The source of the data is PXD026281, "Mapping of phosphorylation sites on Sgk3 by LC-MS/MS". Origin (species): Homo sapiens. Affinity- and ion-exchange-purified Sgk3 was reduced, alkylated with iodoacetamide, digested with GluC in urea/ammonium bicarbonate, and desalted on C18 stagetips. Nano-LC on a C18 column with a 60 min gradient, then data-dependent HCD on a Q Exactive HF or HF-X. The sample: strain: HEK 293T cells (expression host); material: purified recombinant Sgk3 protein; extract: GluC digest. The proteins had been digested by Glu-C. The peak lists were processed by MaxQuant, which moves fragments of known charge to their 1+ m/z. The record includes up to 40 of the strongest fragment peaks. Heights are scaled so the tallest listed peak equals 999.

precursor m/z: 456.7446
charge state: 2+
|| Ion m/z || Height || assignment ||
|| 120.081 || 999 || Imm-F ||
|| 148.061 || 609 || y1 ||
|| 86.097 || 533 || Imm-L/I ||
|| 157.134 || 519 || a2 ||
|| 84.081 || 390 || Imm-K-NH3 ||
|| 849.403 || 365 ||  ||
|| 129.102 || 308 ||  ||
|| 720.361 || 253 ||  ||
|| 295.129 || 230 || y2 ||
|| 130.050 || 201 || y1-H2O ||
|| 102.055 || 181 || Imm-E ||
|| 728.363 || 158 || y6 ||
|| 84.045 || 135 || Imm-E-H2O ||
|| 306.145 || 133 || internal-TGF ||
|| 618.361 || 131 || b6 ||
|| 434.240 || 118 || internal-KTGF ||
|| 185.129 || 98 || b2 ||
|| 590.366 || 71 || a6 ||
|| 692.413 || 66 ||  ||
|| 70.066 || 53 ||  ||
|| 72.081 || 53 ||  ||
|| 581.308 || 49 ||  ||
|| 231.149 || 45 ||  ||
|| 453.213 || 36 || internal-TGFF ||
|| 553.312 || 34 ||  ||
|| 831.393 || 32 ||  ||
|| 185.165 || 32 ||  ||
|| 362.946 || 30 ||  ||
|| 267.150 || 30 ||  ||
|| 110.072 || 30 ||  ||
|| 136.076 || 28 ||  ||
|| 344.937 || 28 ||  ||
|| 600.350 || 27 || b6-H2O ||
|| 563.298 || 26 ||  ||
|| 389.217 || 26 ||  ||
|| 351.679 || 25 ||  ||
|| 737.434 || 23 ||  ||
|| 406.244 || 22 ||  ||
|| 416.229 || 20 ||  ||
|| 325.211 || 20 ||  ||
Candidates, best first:
1. ALKTGFFE (good)
Cleavages seen: 3 of 7
Protein's organism: Homo sapiens
Order not fixed by the main ion series: A1-L2, K3-F6